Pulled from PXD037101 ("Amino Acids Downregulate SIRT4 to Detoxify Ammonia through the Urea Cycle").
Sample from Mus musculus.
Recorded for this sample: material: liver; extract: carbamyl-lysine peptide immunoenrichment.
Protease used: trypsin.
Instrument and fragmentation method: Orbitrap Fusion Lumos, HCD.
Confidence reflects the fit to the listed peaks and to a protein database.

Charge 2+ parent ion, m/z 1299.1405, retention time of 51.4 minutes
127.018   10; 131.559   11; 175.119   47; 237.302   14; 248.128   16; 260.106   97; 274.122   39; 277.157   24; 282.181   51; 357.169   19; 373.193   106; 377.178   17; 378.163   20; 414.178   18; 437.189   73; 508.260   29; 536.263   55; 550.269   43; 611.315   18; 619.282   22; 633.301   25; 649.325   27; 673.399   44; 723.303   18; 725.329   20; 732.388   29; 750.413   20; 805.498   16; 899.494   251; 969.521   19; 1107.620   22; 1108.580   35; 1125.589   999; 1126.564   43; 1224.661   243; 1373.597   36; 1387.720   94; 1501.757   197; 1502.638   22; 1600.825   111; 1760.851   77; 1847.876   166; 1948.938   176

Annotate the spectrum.
175.119: y1 +R, 673.399: y6, 899.494: y8 +PE, 1125.589: y10 +PE, 1224.661: y11 +V, 1387.720: y12 +Y, 1501.757: y13 +N, 1600.825: y14 +V, 1760.851: y15 +C[Carbamidomethyl], 1847.876: y16 +S, 1948.938: y17 +T, 260.106: b2 +VC[Carbamidomethyl], 373.193: b3 +L, 536.263: b4 +Y, 649.325: b5 +L, 1373.597: b11, 1108.580: y10-NH3, 732.388: b6-H2O, 508.260: a4, 274.122: int C[Carbamidomethyl]L, 277.157: int LY, 550.269: int C[Carbamidomethyl]LYL

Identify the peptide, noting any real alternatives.
VC[Carbamidomethyl]LYLTSC[Carbamidomethyl]VNYVPEPENSALLR [99%]

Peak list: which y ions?
y1, y6, y8, y10, y11, y12, y13, y14, y15, y16 and y17.